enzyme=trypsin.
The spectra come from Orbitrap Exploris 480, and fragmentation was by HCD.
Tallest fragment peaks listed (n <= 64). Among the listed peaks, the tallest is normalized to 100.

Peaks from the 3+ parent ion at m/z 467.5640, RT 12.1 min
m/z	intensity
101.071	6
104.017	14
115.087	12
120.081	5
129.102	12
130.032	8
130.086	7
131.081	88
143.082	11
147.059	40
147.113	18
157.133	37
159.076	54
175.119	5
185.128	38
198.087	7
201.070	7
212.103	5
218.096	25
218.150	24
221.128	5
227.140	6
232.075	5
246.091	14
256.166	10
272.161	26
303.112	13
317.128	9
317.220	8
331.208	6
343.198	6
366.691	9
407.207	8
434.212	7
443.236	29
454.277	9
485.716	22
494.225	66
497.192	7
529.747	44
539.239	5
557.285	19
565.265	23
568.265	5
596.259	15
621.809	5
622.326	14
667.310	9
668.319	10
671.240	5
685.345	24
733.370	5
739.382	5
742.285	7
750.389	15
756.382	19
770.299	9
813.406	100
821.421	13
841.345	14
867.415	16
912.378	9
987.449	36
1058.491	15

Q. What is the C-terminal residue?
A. The residue is lysine (K).

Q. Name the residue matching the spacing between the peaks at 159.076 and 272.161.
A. Subtraction gives 113.085, which matches the residue mass of leucine or isoleucine (L/I) (113.084).

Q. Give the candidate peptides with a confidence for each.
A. {"SALAAC(+71.04)GAQCHVAK": "90%"}

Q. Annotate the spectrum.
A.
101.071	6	imm(Q)
104.017	14	?
115.087	12	int AA-CO
120.081	5	?
129.102	12	y1-H2O
130.032	8	?
130.086	7	y1-NH3
131.081	88	a2
143.082	11	int AA
147.059	40	?
147.113	18	y1
157.133	37	int AL-CO
159.076	54	b2
175.119	5	?
185.128	38	int AL
198.087	7	?
201.070	7	?
212.103	5	?
218.096	25	int AC(+71.04)-CO
218.150	24	y2
221.128	5	?
227.140	6	?
232.075	5	int C(+71.04)G
246.091	14	int AC(+71.04)
256.166	10	int ALA
272.161	26	b3
303.112	13	int AC(+71.04)G
317.128	9	int AAC(+71.04)
317.220	8	y3
331.208	6	?
343.198	6	b4
366.691	9	?
407.207	8	y8^2
434.212	7	?
443.236	29	?
454.277	9	y4
485.716	22	y9-NH3^2
494.225	66	y9^2
497.192	7	?
529.747	44	y10^2
539.239	5	?
557.285	19	y5
565.265	23	y11^2
568.265	5	?
596.259	15	?
621.809	5	y12^2
622.326	14	?
667.310	9	?
668.319	10	y6-NH3
671.240	5	?
685.345	24	y6
733.370	5	?
739.382	5	?
742.285	7	?
750.389	15	?
756.382	19	y7
770.299	9	?
813.406	100	y8
821.421	13	?
841.345	14	?
867.415	16	?
912.378	9	?
987.449	36	y9
1058.491	15	y10

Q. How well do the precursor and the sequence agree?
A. A theoretical m/z of 467.5640 puts the error at +0.1 ppm.

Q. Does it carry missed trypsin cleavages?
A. None present.

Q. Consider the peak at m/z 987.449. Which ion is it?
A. m/z 987.449 is assigned as y9, that is, the last 9 residues (CGAQCHVAK), charge 1+.